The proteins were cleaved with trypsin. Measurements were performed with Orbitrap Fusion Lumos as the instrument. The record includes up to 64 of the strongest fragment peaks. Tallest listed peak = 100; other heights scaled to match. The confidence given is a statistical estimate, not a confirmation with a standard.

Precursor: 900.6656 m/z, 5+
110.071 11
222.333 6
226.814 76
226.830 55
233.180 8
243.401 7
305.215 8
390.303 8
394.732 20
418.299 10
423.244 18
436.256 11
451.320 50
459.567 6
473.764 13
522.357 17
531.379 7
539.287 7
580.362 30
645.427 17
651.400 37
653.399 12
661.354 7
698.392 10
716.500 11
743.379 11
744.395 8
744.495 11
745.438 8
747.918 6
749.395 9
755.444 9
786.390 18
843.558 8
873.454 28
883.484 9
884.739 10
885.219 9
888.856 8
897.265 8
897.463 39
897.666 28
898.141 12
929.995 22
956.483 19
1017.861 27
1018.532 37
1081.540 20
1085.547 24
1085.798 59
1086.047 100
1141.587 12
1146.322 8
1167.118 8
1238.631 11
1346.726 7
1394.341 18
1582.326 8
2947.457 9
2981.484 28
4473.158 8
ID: [+304.2071]-MHQFDK[+304.2071]VEMVQIVRPEDSMAALEEMTGHAEK[+304.2071]
Conf.: probable, 90%
Mods: a TMTpro tag on the N-terminus, a TMTpro tag on K6 and a TMTpro tag on K31
Elemental formula: C176[13C]21H319N45[15N]6O59S4
Monoisotopic mass: 4498.2939 Da
Share of listed intensity explained: 30%
Backbone bonds with an ion: 12 of 30
Marked peaks:
110.071 11 imm H
222.333 6 unknown
226.814 76 unknown
226.830 55 unknown
233.180 8 unknown
243.401 7 unknown
305.215 8 tag ion
390.303 8 unknown
394.732 20 y4++
418.299 10 unknown
423.244 18 y5++
436.256 11 b1
451.320 50 y1
459.567 6 unknown
473.764 13 y6++
522.357 17 unknown
531.379 7 unknown
539.287 7 y7++
580.362 30 y2
645.427 17 unknown
651.400 37 y3
653.399 12 unknown
661.354 7 b11+++
698.392 10 b6++
716.500 11 unknown
743.379 11 unknown
744.395 8 unknown
744.495 11 unknown
745.438 8 unknown
747.918 6 b7++
749.395 9 unknown
755.444 9 unknown
786.390 18 unknown
843.558 8 unknown
873.454 28 unknown
883.484 9 unknown
884.739 10 unknown
885.219 9 unknown
888.856 8 unknown
897.265 8 precursor-NH3^5
897.463 39 precursor-NH3^5 iso1
897.666 28 precursor-NH3^5 iso2
898.141 12 unknown
929.995 22 unknown
956.483 19 unknown
1017.861 27 b21+++
1018.532 37 unknown
1081.540 20 unknown
1085.547 24 unknown
1085.798 59 unknown
1086.047 100 unknown
1141.587 12 b24+++
1146.322 8 unknown
1167.118 8 unknown
1238.631 11 unknown
1346.726 7 unknown
1394.341 18 unknown
1582.326 8 unknown
2947.457 9 unknown
2981.484 28 unknown
4473.158 8 unknown